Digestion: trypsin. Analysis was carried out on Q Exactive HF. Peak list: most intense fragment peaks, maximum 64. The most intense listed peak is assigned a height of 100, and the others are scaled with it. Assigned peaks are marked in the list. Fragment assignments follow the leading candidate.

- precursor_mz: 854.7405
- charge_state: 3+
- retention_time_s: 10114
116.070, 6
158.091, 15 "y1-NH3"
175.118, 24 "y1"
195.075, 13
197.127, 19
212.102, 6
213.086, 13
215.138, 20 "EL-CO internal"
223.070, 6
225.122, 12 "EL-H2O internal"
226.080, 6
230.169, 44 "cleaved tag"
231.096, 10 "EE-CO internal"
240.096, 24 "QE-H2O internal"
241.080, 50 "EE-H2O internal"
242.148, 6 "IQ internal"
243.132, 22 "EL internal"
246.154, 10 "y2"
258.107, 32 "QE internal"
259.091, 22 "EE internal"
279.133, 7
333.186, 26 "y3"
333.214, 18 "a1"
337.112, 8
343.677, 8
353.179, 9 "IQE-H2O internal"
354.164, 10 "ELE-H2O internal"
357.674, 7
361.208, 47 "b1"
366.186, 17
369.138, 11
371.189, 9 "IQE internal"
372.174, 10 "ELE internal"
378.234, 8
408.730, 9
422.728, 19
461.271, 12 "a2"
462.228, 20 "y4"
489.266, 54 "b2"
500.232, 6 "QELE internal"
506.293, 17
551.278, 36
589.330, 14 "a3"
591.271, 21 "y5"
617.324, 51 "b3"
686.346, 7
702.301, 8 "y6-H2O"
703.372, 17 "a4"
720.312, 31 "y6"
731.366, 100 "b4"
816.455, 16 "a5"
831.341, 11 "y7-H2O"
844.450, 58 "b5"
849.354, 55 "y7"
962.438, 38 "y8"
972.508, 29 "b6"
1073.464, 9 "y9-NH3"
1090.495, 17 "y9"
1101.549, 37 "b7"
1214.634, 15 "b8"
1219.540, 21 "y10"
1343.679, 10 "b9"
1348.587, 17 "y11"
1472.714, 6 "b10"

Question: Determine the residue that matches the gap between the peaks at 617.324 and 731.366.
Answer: Observed 114.042, residue mass 114.043, matched to asparagine (N).

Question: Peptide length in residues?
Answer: Number of residues: 19.

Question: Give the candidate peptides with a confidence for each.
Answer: (tmt)-MQQNIQELEEQLEEEESAR 0.99

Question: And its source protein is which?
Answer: Myosin-9 (Myh9, Q8VDD5, Mus musculus), residues 941 to 959 (not unique: other genes encoding it, 1).